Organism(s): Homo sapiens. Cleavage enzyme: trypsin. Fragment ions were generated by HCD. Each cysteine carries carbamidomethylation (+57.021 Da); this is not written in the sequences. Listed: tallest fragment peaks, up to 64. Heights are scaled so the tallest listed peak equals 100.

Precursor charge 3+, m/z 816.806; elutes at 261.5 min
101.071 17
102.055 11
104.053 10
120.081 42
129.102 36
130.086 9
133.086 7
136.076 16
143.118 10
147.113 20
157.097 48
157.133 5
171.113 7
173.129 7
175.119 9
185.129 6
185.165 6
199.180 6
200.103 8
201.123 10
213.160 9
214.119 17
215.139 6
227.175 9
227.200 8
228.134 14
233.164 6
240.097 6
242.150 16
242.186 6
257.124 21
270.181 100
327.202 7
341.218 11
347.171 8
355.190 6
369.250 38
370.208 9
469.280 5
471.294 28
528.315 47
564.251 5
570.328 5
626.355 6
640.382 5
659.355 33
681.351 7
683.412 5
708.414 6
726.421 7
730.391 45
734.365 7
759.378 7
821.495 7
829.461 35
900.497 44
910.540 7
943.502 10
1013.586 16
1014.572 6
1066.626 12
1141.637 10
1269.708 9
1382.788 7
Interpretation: [Carbamyl]-ILVQQTLNILQQLAVAMGPNIK (0.99)
Intensity explained: 75% | Protein match: Cytoskeleton-associated protein 5 (CKAP5, Q14008) | Location: 915-936 | Organism: Homo sapiens | Order not shown by the fragments: Q4-T6, L7-I9, P19-I21
Interpreted peaks:
ion	m/z
b2	270.18
b1	157.10
y5	528.32
y7	730.39
y9	900.50
b3	369.25
a1	129.10
y8	829.46
y6	659.36
y4	471.29
QQ internal	257.12
y1	147.11
imm Q	101.07
LQ internal	242.15
y10	1013.59
VQ internal	228.13
b9	1066.63
LVQ internal	341.22
y11	1141.64
AV-CO internal	143.12
imm M	104.05
y1-NH3	130.09
LQQ internal	370.21
IL internal	227.18
LV internal	213.16
y12	1269.71
AV internal	171.11
b7-H2O	821.50
b6	726.42
y13	1382.79
LV-CO internal	185.17
LA internal	185.13
TL internal	215.14
a2	242.19
IL-CO internal	199.18
LVQQ internal	469.28
LA-CO internal	157.13